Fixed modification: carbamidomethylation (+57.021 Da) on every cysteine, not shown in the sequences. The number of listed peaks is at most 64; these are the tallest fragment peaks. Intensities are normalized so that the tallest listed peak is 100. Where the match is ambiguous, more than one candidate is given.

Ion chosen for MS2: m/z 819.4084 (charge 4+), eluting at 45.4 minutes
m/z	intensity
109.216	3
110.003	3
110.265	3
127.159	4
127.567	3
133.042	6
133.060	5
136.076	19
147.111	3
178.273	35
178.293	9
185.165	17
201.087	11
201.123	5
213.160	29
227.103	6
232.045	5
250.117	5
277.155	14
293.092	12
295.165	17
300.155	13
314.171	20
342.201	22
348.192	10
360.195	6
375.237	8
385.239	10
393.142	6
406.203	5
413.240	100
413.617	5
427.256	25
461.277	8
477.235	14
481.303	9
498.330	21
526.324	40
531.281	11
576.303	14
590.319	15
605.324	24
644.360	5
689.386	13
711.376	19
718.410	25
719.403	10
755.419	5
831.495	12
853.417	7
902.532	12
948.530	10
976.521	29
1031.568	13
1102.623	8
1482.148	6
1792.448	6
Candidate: ALDRPASPPAPSGSQQGPEEEAAEALLTETVR (90%)
Chemical formula: C138H224N40O52; Calculated mass: 3273.6113 Da; Precursor mass error: -2.1 ppm; Bonds covered: 11 of 31; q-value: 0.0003; Protein: Neurosecretory protein VGF (VGF, O15240); Location: 89-120; Taxon: Homo sapiens; Observed mass: 3273.604 Da; Residues whose order the peaks leave open: A1-D3, R4-P5, A6-S7, P8-A10, P11-A22, T28-E29, T30-R32
Assignments: 277.155 b(5)^2, 300.155 b(3), 314.171 int EAL, 375.237 y(3), 427.256 int EALL, 605.324 y(5), 711.376 b(7), 718.410 y(6), 831.495 y(7), 902.532 y(8), 948.530 a(10), 976.521 b(10), 1031.568 y(9), 1102.623 y(10)

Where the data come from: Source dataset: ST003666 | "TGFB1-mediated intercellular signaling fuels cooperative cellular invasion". Source organism: Homo sapiens. Experimental condition: material: conditioned medium; strain: leader subpopulation. Digestion of the proteins employed trypsin. MS/MS on Thermo Orbitrap Fusion Lumos Tribrid, fragmentation by HCD.